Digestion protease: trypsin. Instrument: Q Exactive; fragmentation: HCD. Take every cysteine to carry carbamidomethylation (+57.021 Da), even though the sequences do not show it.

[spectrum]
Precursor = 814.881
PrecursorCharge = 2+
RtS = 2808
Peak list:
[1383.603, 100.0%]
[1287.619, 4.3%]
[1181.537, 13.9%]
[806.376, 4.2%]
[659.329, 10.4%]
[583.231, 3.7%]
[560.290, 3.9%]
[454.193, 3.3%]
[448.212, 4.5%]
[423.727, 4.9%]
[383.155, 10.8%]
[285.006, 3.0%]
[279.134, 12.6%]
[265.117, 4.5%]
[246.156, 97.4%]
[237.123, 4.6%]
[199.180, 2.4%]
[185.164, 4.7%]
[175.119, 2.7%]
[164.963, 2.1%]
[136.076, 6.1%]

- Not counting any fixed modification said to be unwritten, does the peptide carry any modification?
  Yes. Present: cyclisation to pyroglutamate on the N-terminus.

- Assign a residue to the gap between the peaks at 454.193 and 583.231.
  The gap comes to 129.038. The residue that fits is glutamate (E), residue mass 129.043.

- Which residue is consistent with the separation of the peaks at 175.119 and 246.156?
  The peaks are 71.037 apart, matching alanine (A) with residue mass 71.037.

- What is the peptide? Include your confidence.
  [Gln->pyro-Glu]-QAEAAEAERLESDAR
Confidence: 99%

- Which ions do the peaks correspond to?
  175.119 = y1, 246.156 = y2, 383.155 = b4, 423.727 = y7 2+, 448.212 = y4, 454.193 = b5, 583.231 = b6, 659.329 = y12 2+, 806.376 = prec-NH3 2+, 1181.537 = b11, 1383.603 = b13